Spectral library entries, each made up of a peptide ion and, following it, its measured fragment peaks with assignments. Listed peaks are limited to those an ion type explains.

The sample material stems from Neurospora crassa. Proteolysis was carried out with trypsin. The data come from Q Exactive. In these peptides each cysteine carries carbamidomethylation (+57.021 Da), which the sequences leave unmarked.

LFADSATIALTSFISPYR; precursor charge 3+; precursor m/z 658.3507
120.081	1000 immonium F
136.076	48 immonium Y
157.134	54 IA-CO internal
158.093	34 y1-NH3
175.119	197 y1
185.129	63 IA internal
187.145	49 TI-CO internal
197.129	44 TI-H2O internal
201.124	49 IS internal
207.113	67 SF-CO internal
215.140	41 TI internal
233.129	47 PY-CO internal
233.165	468 a2
235.108	57 SF internal
261.125	39 PY internal
261.160	194 b2
268.167	67 ATI-H2O internal
286.178	39 ATI internal
318.146	45 TSF-H2O internal
321.156	41 y2-NH3
332.198	33 b3
334.140	38 FAD internal
336.156	55 TSF internal
418.210	178 y3-NH3
435.236	208 y3
447.222	42 b4
505.242	121 y4-NH3
522.268	527 y4
635.352	442 y5
688.332	126 b7-H2O
706.346	77 b7
782.423	266 y6
801.413	58 b8-H2O
819.417	34 b8
869.452	369 y7
872.444	55 b9-H2O
890.458	35 b9
970.501	282 y8
1083.582	95 y9
1136.616	76 y10-H2O
1137.602	37 y10-NH3
1154.618	87 y10
Certainty: very strong, 99%

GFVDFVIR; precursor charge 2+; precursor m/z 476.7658
120.081	994 immonium F
158.093	42 y1-NH3
175.120	295 y1
177.103	1000 a2
185.166	41 VI-CO internal
187.108	45 VD-CO internal
205.098	309 b2
213.160	21 VI internal
215.103	43 VD internal
219.150	66 FV-CO internal
235.108	50 DF-CO internal
247.144	52 FV internal
263.103	108 DF internal
271.177	129 y2-NH3
288.204	107 y2
362.173	172 FVD internal
370.246	27 y3-NH3
387.273	107 y3
461.238	15 VDFV internal
534.341	595 y4
632.342	42 y5-NH3
649.368	609 y5
748.436	401 y6
Certainty: very strong, 99%

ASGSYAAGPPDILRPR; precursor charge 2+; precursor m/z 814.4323
136.076	535 immonium Y
159.077	218 b2
175.119	642 y1
198.088	178 b3-H2O
232.094	91 SGS internal
255.146	90 y2-NH3
272.173	868 y2
285.120	343 b4-H2O
303.131	279 b4
310.142	208 PPD internal
438.200	321 a5
448.183	446 b5-H2O
466.197	105 b5
473.781	180 y8-NH3++
482.293	379 y8++
509.236	106 a6
510.802	314 y9++
519.223	357 b6-H2O
537.232	212 b6
546.321	278 y10++
581.837	175 y11++
590.259	201 b7-H2O
637.415	326 y5-NH3
654.445	1000 y5
735.394	98 y14++
752.440	97 y6-NH3
805.426	305 parent-H2O++
849.490	231 y7-NH3
946.547	488 y8-NH3
963.580	384 y8
1003.570	713 y9-NH3
1020.597	433 y9
1074.606	568 y10-NH3
1091.635	330 y10
1145.634	257 y11-NH3
1162.660	252 y11
1356.688	183 b14
Certainty: very strong, 99%

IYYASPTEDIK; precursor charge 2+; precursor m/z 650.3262
102.056	28 immonium E
129.103	205 y1-H2O
130.087	64 y1-NH3
136.076	1000 immonium Y
147.113	157 y1
171.113	27 PT-CO internal
199.108	45 PT internal
207.114	78 YA-CO internal
235.108	51 YA internal
249.160	614 a2
260.198	140 y2
277.155	246 b2
299.139	98 YY-CO internal
322.140	18 YAS internal
327.136	27 YY internal
375.223	68 y3
395.202	48 y7++
443.179	321 PTED internal
504.264	51 y4
511.261	18 b4
556.259	29 PTEDI internal
605.312	59 y5
702.368	226 y6
789.401	141 y7
860.433	157 y8
1023.499	139 y9
Certainty: very strong, 99%

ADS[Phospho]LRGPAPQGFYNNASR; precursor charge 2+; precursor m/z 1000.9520
101.072	37 immonium Q
112.088	34 immonium R-NH3
120.081	18 immonium F
136.076	34 immonium Y
157.110	20 y1-H2O
158.093	32 y1-NH3
169.097	20 PA internal
175.119	170 y1
226.118	26 PQ internal
245.124	20 y2-NH3
333.190	24 y3
430.208	21 y4-NH3
447.232	19 y4
525.280	67 b5-H3PO4
561.278	17 y5
577.272	39 y10++
582.301	22 b6-H3PO4
724.343	20 y6
750.393	59 b8-H3PO4
759.367	21 y14-NH3++
767.879	27 y14++
824.424	106 y15++
858.935	134 y16-H3PO4++
928.443	42 y8
951.968	1000 parent-H3PO4++
1153.544	92 y10
1321.634	34 y12
1378.656	82 y13
Certainty: very strong, 99%